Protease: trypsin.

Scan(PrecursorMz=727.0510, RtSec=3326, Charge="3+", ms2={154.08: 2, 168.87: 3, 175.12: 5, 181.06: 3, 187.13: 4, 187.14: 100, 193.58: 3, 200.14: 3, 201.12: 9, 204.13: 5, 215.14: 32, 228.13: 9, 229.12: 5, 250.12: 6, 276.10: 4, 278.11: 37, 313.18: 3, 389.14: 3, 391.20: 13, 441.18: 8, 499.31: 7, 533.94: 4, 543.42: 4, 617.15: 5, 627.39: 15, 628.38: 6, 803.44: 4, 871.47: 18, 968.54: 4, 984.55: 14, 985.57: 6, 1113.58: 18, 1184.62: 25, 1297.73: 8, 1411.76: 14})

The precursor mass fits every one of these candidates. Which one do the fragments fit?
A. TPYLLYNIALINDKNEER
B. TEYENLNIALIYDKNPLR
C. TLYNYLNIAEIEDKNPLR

C

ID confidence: very high
Marked peaks:
y1+ 175.12
a2+ 187.14
int(LN-CO) 200.14
b2+ 215.14
int(LN) 228.13
int(YN-CO) 250.12
int(YN) 278.11
int(LYN) 391.20
int(YNY) 441.18
y4+ 499.31
y5+ 627.39
y7+ 871.47
y8+ 984.55
y9+ 1113.58
y10+ 1184.62
y11+ 1297.73
y12+ 1411.76